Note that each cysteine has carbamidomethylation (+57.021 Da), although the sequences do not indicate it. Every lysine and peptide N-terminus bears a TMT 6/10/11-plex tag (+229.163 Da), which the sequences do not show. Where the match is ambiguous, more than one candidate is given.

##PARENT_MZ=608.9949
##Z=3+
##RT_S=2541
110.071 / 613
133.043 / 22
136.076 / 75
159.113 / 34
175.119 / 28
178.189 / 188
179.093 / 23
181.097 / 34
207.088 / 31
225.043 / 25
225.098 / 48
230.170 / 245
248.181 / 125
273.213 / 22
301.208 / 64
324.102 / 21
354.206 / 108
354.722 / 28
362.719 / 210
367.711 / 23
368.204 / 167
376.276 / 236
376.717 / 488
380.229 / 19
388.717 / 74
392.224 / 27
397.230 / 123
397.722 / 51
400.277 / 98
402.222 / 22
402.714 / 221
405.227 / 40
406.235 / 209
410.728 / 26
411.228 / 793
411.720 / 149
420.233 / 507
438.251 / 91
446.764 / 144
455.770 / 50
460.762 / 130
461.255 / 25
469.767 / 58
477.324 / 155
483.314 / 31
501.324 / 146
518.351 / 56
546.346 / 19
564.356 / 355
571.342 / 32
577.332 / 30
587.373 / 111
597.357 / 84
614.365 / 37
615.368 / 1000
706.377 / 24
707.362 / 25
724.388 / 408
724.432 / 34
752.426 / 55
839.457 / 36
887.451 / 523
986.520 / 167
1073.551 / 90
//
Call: AVTNHSVYCSTK, 99%
Bond coverage: 11 of 11
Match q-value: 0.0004
Protein: L-xylulose reductase (DCXR, Q7Z4W1)
Protein positions: 142-153
Precursor neutral mass: 1823.963 Da
Residues whose order the peaks leave open: none
Fragment annotation:
y1+	376.276
y2+	477.324
y3+	564.356
y4+	724.388
y5+	887.451
y6+	986.520
y7+	1073.551
b1+	301.208
b2+	400.277
b3+	501.324
b4+	615.368
b5+	752.426
b5++	376.717
b6+	839.457
b6++	420.233
b7++	469.767
y3-H2O+	546.346
y4-H2O+	706.377
y4-NH3+	707.362
b3-H2O+	483.314
b4-H2O+	597.357
b5-H2O++	367.711
b5-NH3++	368.204
b6-H2O++	411.228
b6-NH3++	411.720
b7-H2O++	460.762
b7-NH3++	461.255
a1+	273.213
a4+	587.373
a5+	724.432
internal-HS-H2O	207.088
internal-HS	225.098
internal-YC	324.102
Imm-H	110.071
Imm-C(cam)	133.043
Imm-Y	136.076
cleaved tag	230.170

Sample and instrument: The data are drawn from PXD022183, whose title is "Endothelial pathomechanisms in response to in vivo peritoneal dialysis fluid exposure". The material is from Homo sapiens. The study examines how exposure to conventional glucose-based peritoneal dialysis fluid changes the proteome of peritoneal vascular endothelium. Omental arterioles were micro-dissected from biopsies of children on peritoneal dialysis and of age-matched controls with normal renal function, then compared by TMT multiplexed proteomics; a parallel in vitro endothelial cell model tested dialysis fluid with and without alanyl-glutamine. Proteins were digested with trypsin. Acquired on Q Exactive with HCD.